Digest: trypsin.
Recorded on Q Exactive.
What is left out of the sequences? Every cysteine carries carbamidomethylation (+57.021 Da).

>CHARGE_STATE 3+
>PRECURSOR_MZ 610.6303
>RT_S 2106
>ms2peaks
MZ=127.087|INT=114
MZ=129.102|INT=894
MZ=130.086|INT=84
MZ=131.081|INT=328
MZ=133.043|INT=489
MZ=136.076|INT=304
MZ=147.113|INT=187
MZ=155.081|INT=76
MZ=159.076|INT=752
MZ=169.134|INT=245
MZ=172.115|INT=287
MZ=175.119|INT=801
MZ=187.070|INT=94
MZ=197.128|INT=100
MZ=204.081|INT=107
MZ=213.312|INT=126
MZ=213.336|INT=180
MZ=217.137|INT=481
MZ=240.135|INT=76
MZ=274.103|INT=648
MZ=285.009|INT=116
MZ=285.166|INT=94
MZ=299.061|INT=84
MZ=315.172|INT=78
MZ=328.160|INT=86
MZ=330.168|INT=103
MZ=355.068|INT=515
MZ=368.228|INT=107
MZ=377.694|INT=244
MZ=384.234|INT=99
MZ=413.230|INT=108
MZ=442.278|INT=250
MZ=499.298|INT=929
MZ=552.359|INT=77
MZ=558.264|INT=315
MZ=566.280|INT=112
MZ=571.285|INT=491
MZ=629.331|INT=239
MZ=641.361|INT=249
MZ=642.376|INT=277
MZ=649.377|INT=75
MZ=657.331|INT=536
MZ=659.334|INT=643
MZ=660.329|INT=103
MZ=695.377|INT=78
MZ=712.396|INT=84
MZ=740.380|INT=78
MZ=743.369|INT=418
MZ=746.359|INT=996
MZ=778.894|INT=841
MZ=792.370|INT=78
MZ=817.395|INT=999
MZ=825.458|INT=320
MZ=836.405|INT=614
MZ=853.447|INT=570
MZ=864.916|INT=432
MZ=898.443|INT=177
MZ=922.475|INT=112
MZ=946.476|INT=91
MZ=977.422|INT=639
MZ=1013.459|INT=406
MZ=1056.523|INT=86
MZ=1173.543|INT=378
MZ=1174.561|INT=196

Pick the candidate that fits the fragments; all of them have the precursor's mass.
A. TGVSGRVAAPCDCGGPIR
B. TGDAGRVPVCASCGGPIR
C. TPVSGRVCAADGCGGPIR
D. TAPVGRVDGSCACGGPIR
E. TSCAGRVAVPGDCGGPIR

Best fit: B
Matching the b and y ions to the spectrum gives 10 for A, 19 for B, 6 for C, 8 for D and 7 for E.

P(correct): 99%
Fragment annotation:
* 817.395 = y8
* 746.359 = y7
* 499.298 = y5
* 778.894 = y15 2+
* 175.119 = y1
* 159.076 = b2
* 274.103 = b3
* 659.334 = y6
* 977.422 = y9
* 836.405 = y16 2+
* 853.447 = b9
* 657.331 = b7
* 133.043 = imm C(cam)
* 864.916 = y17 2+
* 743.369 = y14 2+
* 1173.543 = y11
* 131.081 = a2
* 825.458 = a9
* 558.264 = b6
* 442.278 = y4
* 169.134 = int(VP-CO)
* 377.694 = b8 2+
* 127.087 = int(GP-CO)
* 368.228 = y3-NH3
* 330.168 = y6 2+
* 197.128 = int(VP)
* 384.234 = int(AGRV)
* 285.166 = int(AGR)
* 187.070 = int(DA)
* 155.081 = int(GP)